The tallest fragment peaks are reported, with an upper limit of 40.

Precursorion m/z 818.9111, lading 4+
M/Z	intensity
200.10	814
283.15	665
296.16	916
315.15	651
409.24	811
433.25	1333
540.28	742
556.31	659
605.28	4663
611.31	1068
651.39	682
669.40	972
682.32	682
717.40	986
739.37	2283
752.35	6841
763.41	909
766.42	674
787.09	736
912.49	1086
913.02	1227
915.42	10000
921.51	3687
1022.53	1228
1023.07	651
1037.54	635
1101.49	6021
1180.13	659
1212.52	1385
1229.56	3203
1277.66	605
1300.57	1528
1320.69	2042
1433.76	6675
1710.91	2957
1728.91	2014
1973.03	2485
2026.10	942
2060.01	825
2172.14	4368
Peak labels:
mz,ion
200.10,internal AQ
296.16,internal PPT
409.24,internal LPPT
540.28,internal PPTLM
605.28,y6
611.31,internal PPTLMA
717.40,b15^2
752.35,y7
766.42,b9-H2O
912.49,b19-H2O^2
913.02,b19-NH3^2
915.42,y8
921.51,b19^2
1022.53,b21^2
1037.54,b12-H2O
1101.49,y9
1212.52,y10-NH3
1229.56,y10
1300.57,y11
1320.69,b14
1433.76,b15
1710.91,b18-H2O
1728.91,b18
1973.03,b20
2026.10,b21-H2O
2172.14,b22
Leading candidate: VGTGPTGTIATVHQLPPTLMAQWYFGDAQSK, probable, 90%
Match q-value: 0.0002; Measured neutral mass: 3271.615 Da; Residues whose order the peaks leave open: V1-Q14, P16-T18, G26-K31

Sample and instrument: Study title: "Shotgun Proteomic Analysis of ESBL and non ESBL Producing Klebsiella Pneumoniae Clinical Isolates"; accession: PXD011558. The analysed material came from Klebsiella pneumoniae subsp. pneumoniae KP5-1. Shotgun proteomics of clinical Klebsiella pneumoniae isolates, comparing isolates that produce extended-spectrum beta-lactamase (ESBL) with non-producers. Digestion of the proteins employed trypsin. Instrument | TripleTOF 5600.